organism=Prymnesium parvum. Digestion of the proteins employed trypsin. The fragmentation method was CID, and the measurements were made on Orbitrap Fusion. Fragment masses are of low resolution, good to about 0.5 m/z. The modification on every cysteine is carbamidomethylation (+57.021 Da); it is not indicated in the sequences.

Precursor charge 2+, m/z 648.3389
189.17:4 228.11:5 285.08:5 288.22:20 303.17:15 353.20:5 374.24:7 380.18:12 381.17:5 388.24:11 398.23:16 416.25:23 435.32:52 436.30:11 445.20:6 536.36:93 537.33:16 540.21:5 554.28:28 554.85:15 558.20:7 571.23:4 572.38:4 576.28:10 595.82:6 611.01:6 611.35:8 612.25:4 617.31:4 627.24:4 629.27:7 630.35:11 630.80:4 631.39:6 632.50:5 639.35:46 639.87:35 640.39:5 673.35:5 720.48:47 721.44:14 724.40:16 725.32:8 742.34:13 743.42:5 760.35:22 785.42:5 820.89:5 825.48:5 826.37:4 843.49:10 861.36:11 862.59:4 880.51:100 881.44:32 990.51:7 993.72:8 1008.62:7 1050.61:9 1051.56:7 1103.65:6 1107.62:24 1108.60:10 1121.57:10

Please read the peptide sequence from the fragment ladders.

Precursor record: m/z 648.3389 | charge 2+ | neutral mass 1294.663 Da.

y series, read from the C-terminus, starting from water plus a proton (19.018):
y2 288.22: +269.20 = perhaps L/I + R (order unknown)
y3 435.32: +147.10 = F
y4 536.36: +101.04 = T
y6 720.48: +184.12 = perhaps A + L/I, or P + S (order unknown)
y7 880.51: +160.03 = C(+57.02)
y8 993.72: +113.21 = L/I
y9 1050.61: +56.89 = G
y10 1107.62: +57.01 = G
Whole peptide (MH+) minus the last y ion: 188.05 = perhaps G + M, or S + T (order unknown)

From the N-terminus, the b series, with one proton (1.007) as its origin:
b2 189.17: +188.16 = perhaps G + M, or S + T (order unknown)
b ion 303.17: +114.00 = a gap consistent with N, or G + G
b ion 416.25: +113.08 = L/I
b ion 576.28: +160.03 = C(+57.02)
b ion 760.35: +184.07 = perhaps A + L/I, or P + S (order unknown)
b ion 861.36: +101.01 = T
b ion 1008.62: +147.26 = F
b ion 1121.57: +112.95 = L/I
MH+ less water exceeds the last b ion by 156.09, corresponding to R

That gives <188.16>GGLC<184.07>TFLR; these steps do not settle the rest. Each L may be isoleucine.

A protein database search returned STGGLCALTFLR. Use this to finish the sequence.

ST weighs 188.080, for the gap of 188.16.
AL weighs 184.121, for the gap of 184.07.
The peptide's calculated mass is 1294.670 Da.

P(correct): 99%
Fragment ions:
m/z 189.17: b2
m/z 228.11: b3-H2O
m/z 285.08: b4-H2O
m/z 288.22: y2
m/z 303.17: b4
m/z 388.24: a5
m/z 398.23: b5-H2O
m/z 416.25: b5
m/z 435.32: y3
m/z 436.30: y3 isotope
m/z 536.36: y4
m/z 537.33: y4 isotope
m/z 554.28: y10(2+)
m/z 558.20: b6-H2O
m/z 576.28: b6
m/z 629.27: b7-H2O
m/z 639.35: parent-H2O(2+)
m/z 720.48: y6
m/z 721.44: y6 isotope
m/z 742.34: b8-H2O
m/z 743.42: b8-H2O isotope
m/z 760.35: b8
m/z 843.49: b9-H2O
m/z 861.36: b9
m/z 880.51: y7
m/z 881.44: y7 isotope
m/z 990.51: b10-H2O
m/z 993.72: y8
m/z 1008.62: b10
m/z 1050.61: y9
m/z 1051.56: y9 isotope
m/z 1103.65: b11-H2O
m/z 1107.62: y10
m/z 1108.60: y10 isotope
m/z 1121.57: b11